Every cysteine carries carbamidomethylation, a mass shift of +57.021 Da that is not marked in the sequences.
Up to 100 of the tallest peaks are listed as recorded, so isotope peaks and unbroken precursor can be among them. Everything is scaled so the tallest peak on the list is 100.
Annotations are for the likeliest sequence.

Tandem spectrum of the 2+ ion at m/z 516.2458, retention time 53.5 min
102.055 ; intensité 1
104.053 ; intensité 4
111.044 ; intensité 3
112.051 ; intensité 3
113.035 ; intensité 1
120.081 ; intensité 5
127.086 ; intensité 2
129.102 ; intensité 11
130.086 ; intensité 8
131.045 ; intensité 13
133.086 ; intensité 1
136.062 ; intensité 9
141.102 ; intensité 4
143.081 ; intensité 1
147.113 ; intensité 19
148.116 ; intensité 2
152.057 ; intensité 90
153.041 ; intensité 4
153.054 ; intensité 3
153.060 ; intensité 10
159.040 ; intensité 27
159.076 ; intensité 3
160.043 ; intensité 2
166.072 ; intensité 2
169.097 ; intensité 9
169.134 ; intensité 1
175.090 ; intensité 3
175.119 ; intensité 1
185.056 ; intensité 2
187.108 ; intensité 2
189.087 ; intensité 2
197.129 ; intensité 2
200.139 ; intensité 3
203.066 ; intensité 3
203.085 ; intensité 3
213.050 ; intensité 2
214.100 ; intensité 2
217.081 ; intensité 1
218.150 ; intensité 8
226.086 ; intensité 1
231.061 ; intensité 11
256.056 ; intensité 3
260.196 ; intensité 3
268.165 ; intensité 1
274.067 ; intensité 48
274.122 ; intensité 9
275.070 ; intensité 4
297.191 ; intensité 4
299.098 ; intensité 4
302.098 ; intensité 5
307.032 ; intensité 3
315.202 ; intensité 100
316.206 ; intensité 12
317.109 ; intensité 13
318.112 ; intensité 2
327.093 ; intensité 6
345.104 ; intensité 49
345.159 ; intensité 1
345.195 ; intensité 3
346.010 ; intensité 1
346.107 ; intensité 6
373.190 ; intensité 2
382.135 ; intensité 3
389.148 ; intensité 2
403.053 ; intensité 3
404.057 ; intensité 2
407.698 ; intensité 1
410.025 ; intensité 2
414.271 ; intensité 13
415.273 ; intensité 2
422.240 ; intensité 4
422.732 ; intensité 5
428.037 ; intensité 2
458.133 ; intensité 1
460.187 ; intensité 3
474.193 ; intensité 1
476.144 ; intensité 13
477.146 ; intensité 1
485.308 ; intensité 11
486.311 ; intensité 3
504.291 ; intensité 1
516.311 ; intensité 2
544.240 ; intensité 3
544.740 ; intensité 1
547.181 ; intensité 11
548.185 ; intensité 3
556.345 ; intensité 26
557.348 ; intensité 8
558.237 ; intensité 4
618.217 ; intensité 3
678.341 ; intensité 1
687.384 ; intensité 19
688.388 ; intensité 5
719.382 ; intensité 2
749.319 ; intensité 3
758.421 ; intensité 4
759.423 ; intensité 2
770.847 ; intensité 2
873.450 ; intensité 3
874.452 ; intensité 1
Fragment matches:
104.053 → immonium M
129.102 → y_1-H2O
130.086 → y_1-NH3
131.045 → a_1
141.102 → int. PA-CO
143.081 → int. AA
147.113 → y_1
148.116 → y_1 iso1
159.040 → b_1
160.043 → b_1 iso1
169.097 → int. PA
169.134 → int. VP-CO
175.090 → int. AM-CO
197.129 → int. VP
200.139 → y_2-H2O
203.085 → int. AM
218.150 → y_2
256.056 → b_2-H2O
268.165 → int. AVP
274.067 → b_2
274.122 → int. AMA
275.070 → b_2 iso1
297.191 → y_3-H2O
315.202 → y_3
316.206 → y_3 iso1
317.109 → a_3
318.112 → int. DAM
327.093 → b_3-H2O
345.104 → b_3
345.159 → int. AMAA
373.190 → int. MAAV
389.148 → int. DAMA
414.271 → y_4
415.273 → y_4 iso1
458.133 → b_4-H2O
476.144 → b_4
477.146 → b_4 iso1
485.308 → y_5
486.311 → y_5 iso1
547.181 → b_5
548.185 → b_5 iso1
556.345 → y_6
557.348 → y_6 iso1
618.217 → b_6
687.384 → y_7
688.388 → y_7 iso1
758.421 → y_8
759.423 → y_8 iso1
873.450 → y_9
874.452 → y_9 iso1
Candidate peptides:
1. [Carbamyl]-DDAMAAVPAK | 99%
Mods: carbamylation on the N-terminus; Precursor error: +1.6 ppm; Intensity explained: 69%; Backbone bonds with an ion: 9 of 9; Taxon: Homo sapiens; Stretches of unproven order: none

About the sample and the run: In terms of species, the sample is from Homo sapiens. Conditions of this sample: method: Q Exactive. Digestion of the proteins employed trypsin. Fragmentation method: HCD.